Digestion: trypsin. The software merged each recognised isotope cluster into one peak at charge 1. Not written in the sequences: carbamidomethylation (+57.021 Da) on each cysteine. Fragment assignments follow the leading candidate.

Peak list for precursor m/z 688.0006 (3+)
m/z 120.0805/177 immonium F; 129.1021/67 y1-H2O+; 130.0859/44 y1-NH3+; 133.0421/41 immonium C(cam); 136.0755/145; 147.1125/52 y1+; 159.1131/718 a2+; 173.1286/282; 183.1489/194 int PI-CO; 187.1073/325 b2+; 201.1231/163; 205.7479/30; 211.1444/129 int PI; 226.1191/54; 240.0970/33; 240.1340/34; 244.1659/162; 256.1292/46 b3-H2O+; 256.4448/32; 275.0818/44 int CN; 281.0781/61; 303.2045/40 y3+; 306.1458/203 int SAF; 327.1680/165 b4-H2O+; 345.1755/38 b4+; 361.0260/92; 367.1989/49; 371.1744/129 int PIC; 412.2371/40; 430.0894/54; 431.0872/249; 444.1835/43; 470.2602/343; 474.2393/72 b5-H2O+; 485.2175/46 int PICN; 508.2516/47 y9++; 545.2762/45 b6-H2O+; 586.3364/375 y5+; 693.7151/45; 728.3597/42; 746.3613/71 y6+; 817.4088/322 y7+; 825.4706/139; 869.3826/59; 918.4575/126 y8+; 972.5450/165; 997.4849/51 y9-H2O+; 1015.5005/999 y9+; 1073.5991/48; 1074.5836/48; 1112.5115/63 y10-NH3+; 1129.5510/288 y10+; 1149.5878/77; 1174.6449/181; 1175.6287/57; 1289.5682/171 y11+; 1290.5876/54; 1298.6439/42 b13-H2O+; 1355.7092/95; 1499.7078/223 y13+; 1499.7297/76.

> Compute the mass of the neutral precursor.
Neutral mass: 2060.980 Da; formula: (m/z − 1.00728) × 3.

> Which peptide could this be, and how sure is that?
SVSAFAPICNPTACPWGVK (firm, 99%)

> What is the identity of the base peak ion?
m/z 1015.5005 corresponds to y9+, i.e. the last 9 residues (PTACPWGVK), charge 1+.

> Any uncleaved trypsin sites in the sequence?
Zero.

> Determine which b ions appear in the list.
b2 and b4.

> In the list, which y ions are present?
y1, y3, y5, y6, y7, y8, y9, y10, y11 and y13.